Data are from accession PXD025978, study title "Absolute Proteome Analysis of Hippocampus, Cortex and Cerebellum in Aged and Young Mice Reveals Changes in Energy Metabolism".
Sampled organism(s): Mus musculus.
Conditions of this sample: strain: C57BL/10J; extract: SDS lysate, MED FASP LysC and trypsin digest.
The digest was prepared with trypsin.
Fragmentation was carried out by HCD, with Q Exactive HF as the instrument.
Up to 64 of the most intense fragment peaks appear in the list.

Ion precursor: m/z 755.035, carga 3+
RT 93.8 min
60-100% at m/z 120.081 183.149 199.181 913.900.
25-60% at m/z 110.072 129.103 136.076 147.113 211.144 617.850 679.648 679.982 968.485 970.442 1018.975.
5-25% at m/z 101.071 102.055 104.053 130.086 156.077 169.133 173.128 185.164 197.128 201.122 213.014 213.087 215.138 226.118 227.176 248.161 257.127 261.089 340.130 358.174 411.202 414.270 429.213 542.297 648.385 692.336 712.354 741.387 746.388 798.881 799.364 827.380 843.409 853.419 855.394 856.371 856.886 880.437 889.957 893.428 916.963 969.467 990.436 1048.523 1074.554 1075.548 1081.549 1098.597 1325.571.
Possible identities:
#1 LLPLN[+0.9840]DCRYALYDATYETK (confidence 30%)
Precursor neutral mass: 2262.083 Da
What each peak is:
147.113 y1
248.161 y2
712.354 y6
827.380 y7
990.436 y8
798.881 y13²⁺
913.900 y15²⁺
970.442 y16²⁺
1018.975 y17²⁺
679.648 y17³⁺
227.176 b2
129.103 y1-H2O
130.086 y1-NH3
853.419 b15-H2O²⁺
199.181 a2
102.055 Imm-E
136.076 Imm-Y
679.982 y17³⁺ 13C